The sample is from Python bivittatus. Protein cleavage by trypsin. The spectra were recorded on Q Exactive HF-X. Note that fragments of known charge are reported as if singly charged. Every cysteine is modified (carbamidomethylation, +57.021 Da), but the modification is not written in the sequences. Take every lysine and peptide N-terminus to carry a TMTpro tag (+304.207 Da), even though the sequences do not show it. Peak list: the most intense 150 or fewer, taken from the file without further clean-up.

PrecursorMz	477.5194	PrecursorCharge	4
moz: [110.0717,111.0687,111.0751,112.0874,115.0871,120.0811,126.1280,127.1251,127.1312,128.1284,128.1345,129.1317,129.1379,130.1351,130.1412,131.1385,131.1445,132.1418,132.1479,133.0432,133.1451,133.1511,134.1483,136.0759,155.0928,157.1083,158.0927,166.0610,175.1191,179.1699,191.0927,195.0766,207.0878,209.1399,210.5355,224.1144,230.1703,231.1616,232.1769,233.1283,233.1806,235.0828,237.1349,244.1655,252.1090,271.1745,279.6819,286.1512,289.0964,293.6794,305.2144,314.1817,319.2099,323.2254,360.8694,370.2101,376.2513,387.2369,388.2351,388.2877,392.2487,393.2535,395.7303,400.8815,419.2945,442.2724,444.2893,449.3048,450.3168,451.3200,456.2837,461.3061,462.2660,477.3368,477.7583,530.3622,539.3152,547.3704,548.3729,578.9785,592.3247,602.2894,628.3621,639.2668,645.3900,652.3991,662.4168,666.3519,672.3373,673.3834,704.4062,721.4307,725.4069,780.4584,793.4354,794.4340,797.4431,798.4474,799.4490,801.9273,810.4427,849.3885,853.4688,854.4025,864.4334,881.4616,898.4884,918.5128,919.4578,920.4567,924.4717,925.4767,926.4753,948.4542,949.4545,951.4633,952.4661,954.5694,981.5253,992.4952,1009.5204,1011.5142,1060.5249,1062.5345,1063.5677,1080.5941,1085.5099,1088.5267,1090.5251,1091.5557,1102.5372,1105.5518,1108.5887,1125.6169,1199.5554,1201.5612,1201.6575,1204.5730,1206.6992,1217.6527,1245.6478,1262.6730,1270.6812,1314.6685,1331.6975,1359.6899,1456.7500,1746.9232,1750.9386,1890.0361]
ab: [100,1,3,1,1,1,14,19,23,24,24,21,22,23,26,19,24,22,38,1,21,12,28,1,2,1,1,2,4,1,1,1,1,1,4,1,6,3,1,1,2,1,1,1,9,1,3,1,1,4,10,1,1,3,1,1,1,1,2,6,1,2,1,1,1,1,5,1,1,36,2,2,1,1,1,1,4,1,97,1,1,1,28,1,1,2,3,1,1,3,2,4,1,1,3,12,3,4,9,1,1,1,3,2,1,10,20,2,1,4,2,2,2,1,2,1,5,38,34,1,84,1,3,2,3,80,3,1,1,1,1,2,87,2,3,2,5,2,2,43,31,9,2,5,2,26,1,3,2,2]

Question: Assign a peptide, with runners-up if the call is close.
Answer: RPYCQVHNPK
How sure: secure

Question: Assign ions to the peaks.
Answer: 451.3200 -> y1+, 548.3729 -> y2+, 662.4168 -> y3+, 231.1616 -> b1++, 721.4307 -> b3+, 881.4616 -> b4+, 1009.5204 -> b5+, 1108.5887 -> b6+, 1245.6478 -> b7+, 1359.6899 -> b8+, 1456.7500 -> b9+, 530.3622 -> y2-H2O+, 645.3900 -> y3-NH3+, 271.1745 -> b2-NH3++, 704.4062 -> b3-NH3+, 864.4334 -> b4-NH3+, 992.4952 -> b5-NH3+, 1091.5557 -> b6-NH3+, 853.4688 -> a4+, 981.5253 -> a5+, 1080.5941 -> a6+, 1217.6527 -> a7+, 1331.6975 -> a8+, 209.1399 -> internal VH-CO, 224.1144 -> internal HN-CO, 237.1349 -> internal VH, 252.1090 -> internal HN, 289.0964 -> internal CQ, 110.0717 -> immonium H, 112.0874 -> immonium R-NH3, 133.0432 -> immonium C(cam), 136.0759 -> immonium Y, 305.2144 -> tag ion, 126.1280 -> tag reporter, 127.1251 -> tag reporter, 127.1312 -> tag reporter, 128.1284 -> tag reporter, 128.1345 -> tag reporter, 129.1317 -> tag reporter, 129.1379 -> tag reporter, 130.1351 -> tag reporter, 130.1412 -> tag reporter, 131.1385 -> tag reporter, 131.1445 -> tag reporter, 132.1418 -> tag reporter, 132.1479 -> tag reporter, 133.1451 -> tag reporter, 133.1511 -> tag reporter, 134.1483 -> tag reporter, 111.0751 -> immonium H M+1

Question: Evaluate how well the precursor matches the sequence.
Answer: By calculation the m/z is 477.5196, which means an error of -0.4 ppm.

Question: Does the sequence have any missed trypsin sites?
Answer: No.